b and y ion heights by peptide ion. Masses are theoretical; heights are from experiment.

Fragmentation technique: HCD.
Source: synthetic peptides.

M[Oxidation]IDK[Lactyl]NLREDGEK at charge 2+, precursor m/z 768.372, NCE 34
147.1128 993 y_1+
261.1267 214 b_2+
333.1768 999 y_3+
376.1537 352 b_3+
448.2038 225 y_4+
580.7990 687 y_9++
733.3475 537 y_6+
960.4745 459 y_8+
1160.5906 697 y_9+
1203.5674 499 b_9+
1275.6176 954 y_10+

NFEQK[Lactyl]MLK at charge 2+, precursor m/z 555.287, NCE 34
147.1128 400 y_1+
260.1969 239 y_2+
262.1186 217 b_2+
391.1612 146 b_3+
391.2374 301 y_3+
591.3535 365 y_4+
719.4120 426 y_5+
848.4546 999 y_6+
995.5230 136 y_7+

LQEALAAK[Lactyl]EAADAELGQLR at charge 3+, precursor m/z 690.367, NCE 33
175.1190 471 y_1+
242.1499 392 b_2+
288.2030 186 y_2+
358.2085 62 y_6++
371.1925 146 b_3+
416.2616 73 y_3+
442.2296 216 b_4+
449.2556 78 b_8++
473.2831 839 y_4+
555.3137 113 b_5+
586.3671 711 y_5+
626.3508 214 b_6+
697.3879 324 b_7+
715.4097 527 y_6+
786.4468 627 y_7+
897.5040 108 b_8+
901.4738 999 y_8+
972.5109 736 y_9+
1026.5466 136 b_9+
1043.5480 395 y_10+
1172.5906 345 y_11+

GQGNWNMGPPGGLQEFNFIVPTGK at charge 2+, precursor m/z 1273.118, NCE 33
147.1128 52 y_1+
186.0873 58 b_2+
204.1343 194 y_2+
243.1088 17 b_3+
305.1819 127 y_3+
357.1517 30 b_4+
402.2347 999 y_4+
501.3031 214 y_5+
543.2310 46 b_5+
761.4556 33 y_7+
788.3145 31 b_7+
845.3359 23 b_8+
850.9540 28 y_16++
875.4985 64 y_8+
1022.5670 24 y_9+
1603.8479 36 y_15+
1700.9006 117 y_16+
1757.9221 53 y_17+

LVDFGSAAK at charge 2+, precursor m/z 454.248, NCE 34
147.1128 999 y_1+
213.1598 137 b_2+
218.1499 96 y_2+
289.1870 89 y_3+
328.1867 39 b_3+
376.2191 36 y_4+
433.2405 78 y_5+
580.3090 134 y_6+
695.3359 334 y_7+
794.4043 100 y_8+

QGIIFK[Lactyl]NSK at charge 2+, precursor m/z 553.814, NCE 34
147.1128 125 y_1+
186.0873 201 b_2+
234.1448 132 y_2+
299.1714 249 b_3+
348.1878 483 y_3+
348.1898 483 y_5++
404.7318 26 y_6++
412.2554 38 b_4+
461.2738 72 y_7++
548.3038 466 y_4+
695.3723 999 y_5+
808.4564 475 y_6+
921.5404 137 y_7+
960.5149 31 b_8+
978.5618 98 y_8+

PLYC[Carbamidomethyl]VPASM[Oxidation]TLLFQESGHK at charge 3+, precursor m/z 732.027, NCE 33
147.1128 142 y_1+
211.1441 344 b_2+
284.1717 133 y_2+
341.1932 121 y_3+
374.2074 178 b_3+
416.7010 99 y_7++
428.2252 239 y_4+
473.2431 53 y_8++
529.7851 45 y_9++
557.2678 203 y_5+
685.3264 251 y_6+
697.3427 85 y_12++
781.3876 312 y_14++
830.9218 69 y_15++
832.3948 999 y_7+
945.4789 879 y_8+
1058.5629 211 y_9+
1159.6106 230 y_10+
1306.6460 27 y_11+
1464.7151 30 y_13+
1561.7679 111 y_14+

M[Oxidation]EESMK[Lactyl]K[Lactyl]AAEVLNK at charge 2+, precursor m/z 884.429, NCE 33
147.1128 999 y_1+
261.1557 648 y_2+
277.0853 663 b_2+
374.2398 712 y_3+
406.1279 259 b_3+
473.3082 240 y_4+
673.3879 231 y_6+
744.4250 323 y_7+
944.5411 408 y_8+
1144.6572 420 y_9+
1362.7297 257 y_11+

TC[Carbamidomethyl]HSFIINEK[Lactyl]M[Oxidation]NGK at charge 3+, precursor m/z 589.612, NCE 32
147.1128 494 y_1+
204.1343 434 y_2+
262.0856 43 b_2+
318.1772 490 y_3+
373.6682 82 b_6++
397.6893 82 y_6++
454.7108 123 y_7++
465.2126 802 y_4+
665.3287 533 y_5+
684.8450 52 y_11++
782.3502 100 b_12++
794.3713 779 y_6+
908.4142 999 y_7+
973.4560 27 b_8+
1021.4983 111 y_8+